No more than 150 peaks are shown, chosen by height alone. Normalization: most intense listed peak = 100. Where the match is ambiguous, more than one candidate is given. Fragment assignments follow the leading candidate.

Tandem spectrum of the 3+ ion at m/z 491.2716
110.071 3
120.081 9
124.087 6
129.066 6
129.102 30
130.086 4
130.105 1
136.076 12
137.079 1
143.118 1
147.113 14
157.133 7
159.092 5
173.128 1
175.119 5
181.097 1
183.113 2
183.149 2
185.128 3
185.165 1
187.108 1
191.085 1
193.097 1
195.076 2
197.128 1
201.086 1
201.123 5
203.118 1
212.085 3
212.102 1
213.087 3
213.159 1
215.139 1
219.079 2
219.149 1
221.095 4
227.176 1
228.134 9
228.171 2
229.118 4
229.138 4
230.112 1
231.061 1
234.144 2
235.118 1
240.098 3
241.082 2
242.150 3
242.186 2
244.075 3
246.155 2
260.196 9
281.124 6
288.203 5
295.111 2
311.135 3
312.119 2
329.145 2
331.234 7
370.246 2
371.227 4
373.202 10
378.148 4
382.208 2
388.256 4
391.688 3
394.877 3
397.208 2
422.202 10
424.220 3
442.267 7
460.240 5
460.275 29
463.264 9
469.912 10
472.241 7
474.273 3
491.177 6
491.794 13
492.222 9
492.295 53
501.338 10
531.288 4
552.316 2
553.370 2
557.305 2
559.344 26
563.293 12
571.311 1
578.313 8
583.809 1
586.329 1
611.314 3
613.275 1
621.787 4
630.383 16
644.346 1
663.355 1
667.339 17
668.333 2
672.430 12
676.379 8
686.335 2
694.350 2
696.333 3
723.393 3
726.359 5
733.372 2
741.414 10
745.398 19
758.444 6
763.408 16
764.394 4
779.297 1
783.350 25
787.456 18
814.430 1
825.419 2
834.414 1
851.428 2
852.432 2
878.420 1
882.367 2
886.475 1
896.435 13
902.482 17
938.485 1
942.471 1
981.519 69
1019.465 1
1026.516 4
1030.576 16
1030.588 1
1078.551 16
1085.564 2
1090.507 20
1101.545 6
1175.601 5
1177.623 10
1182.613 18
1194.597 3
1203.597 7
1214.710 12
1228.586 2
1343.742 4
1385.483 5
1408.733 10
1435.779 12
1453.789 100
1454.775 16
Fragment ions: y1 at 147.113, y2 at 260.196, y3 at 331.234, y4 at 460.275, y5 at 559.344, y6 at 672.430, y7 at 787.456, y8 at 902.482, y9 at 1030.576, y12 at 1343.742, b3 at 329.145, b12++ at 663.355, y1-H2O at 129.102, y1-NH3 at 130.086, y2-H2O at 242.186, y4-H2O at 442.267, b2-H2O at 240.098, b2-NH3 at 241.082, b3-H2O at 311.135, b3-NH3 at 312.119, b4-H2O at 424.220, b5-H2O at 552.316, b6-H2O at 667.339, b7-NH3 at 783.350, b7-H2O++ at 391.688, b8-NH3 at 896.435, b11-H2O at 1194.597, a2 at 230.112, LKN(deam)D internal at 472.241, y1-H2O isotope at 130.105
Proposed peptide: QEALKN(deam)DLVEALK
Estimated probability: 0.99
Could also be: none close
Formula: C64H110N16O23
Precursor mass error: -0.0 ppm
Intensity explained: 27%
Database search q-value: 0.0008
Precursor neutral mass: 1470.793 Da

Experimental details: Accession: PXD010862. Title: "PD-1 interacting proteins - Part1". Sample organism: Mus musculus. Conditions of this sample: material: CD4+ effector T cells; extract: Strep-Tactin affinity purification of PD-1 complexes. enzyme=trypsin. What were the spectra measured on? Orbitrap Fusion Lumos. Fragment m/z values are singly charged equivalents where a charge could be assigned, and as recorded otherwise.